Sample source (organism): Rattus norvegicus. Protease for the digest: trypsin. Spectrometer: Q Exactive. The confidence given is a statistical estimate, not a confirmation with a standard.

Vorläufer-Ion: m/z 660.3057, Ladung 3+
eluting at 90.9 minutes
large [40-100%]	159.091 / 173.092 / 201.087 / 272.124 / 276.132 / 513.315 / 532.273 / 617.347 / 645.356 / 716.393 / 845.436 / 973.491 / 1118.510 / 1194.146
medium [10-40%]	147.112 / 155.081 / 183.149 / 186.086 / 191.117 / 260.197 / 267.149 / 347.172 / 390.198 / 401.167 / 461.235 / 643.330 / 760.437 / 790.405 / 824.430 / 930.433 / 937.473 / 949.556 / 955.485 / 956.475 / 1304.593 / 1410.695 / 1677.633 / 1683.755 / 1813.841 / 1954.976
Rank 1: AEAFANAWSTMGHETVEK [90%]
Modifications: none | Mass error: +3.1 ppm | Intensity explained: 28% | Cleavages seen: 6 of 17 | Protein match: COMM domain containing 10 (Commd10, Q68FS9) | Organism: Rattus norvegicus | Measured neutral mass: 1977.895 Da
Annotated peaks:
b2+ 201.087
a2+ 173.092
y10+ 1118.510
Imm-W 159.091
b3+ 272.124
y1+ 147.112
y11+ 1304.593
y8+ 930.433
Probable co-eluting peptide: EAFQEALAAAGDK (2+), giving y4+ 390.198, y5+ 461.235, y6+ 532.273, y7+ 645.356, y8+ 716.393, y9+ 845.436, y10+ 973.491